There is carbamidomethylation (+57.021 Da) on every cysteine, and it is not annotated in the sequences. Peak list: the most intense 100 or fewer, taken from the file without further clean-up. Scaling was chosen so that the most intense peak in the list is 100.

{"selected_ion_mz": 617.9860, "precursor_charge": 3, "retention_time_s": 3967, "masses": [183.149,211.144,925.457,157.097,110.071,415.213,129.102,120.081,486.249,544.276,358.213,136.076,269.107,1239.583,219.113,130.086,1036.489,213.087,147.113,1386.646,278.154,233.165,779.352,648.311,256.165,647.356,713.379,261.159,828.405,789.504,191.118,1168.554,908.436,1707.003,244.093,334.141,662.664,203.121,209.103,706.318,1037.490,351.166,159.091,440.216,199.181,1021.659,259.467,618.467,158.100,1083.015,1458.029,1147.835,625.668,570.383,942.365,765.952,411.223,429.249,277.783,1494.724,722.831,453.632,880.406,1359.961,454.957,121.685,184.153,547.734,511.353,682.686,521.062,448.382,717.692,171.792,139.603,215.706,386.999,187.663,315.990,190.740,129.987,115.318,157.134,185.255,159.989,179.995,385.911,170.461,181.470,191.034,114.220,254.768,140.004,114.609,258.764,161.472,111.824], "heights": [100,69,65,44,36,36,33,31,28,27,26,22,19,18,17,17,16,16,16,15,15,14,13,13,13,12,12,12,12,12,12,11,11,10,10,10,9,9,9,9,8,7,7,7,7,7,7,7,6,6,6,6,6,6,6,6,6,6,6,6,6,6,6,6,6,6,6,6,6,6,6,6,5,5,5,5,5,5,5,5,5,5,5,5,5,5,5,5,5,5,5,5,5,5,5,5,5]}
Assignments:
147.113,y1
278.154,y2
415.213,y3
486.249,y4
713.379,y6
828.405,y7
925.457,y8
1168.554,y10
1239.583,y11
1386.646,y12
157.097,b2
256.165,b3
130.086,y1-NH3
908.436,y8-NH3
1036.489,y9-NH3
129.102,a2
334.141,int. FAD
358.213,int. PLF
429.249,int. PLFA
440.216,int. PDNI
544.276,int. PLFAD
648.311,int. PDNIAH
110.071,immonium H
120.081,immonium F
158.100,b2 M+1
1037.490,y9-NH3 M+1
Proposed sequence: VGVPLFADQPDNIAHMK
Certainty: almost certain, 99%
Alternative assignments: -
Calculated monoisotopic mass: 1850.9349 Da
Matched intensity: 44%
Bond coverage: 12 of 16
Protein match: UDP-glucuronosyltransferase 2B4 (UGT2B4, P06133)
Position in protein: 391-407
Species: Homo sapiens
Stretches of unproven order: V1-G2, P4-L5, D8-Q9, N12-I13

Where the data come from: The sample was taken from Homo sapiens. Experimental condition: clinical group: histologically normal; time: adult; material: liver; extract: basic reversed-phase peptide fractionation; method: basic reversed-phase fractionation, LTQ Orbitrap Elite; fraction: 18. Acquired with HCD fragmentation.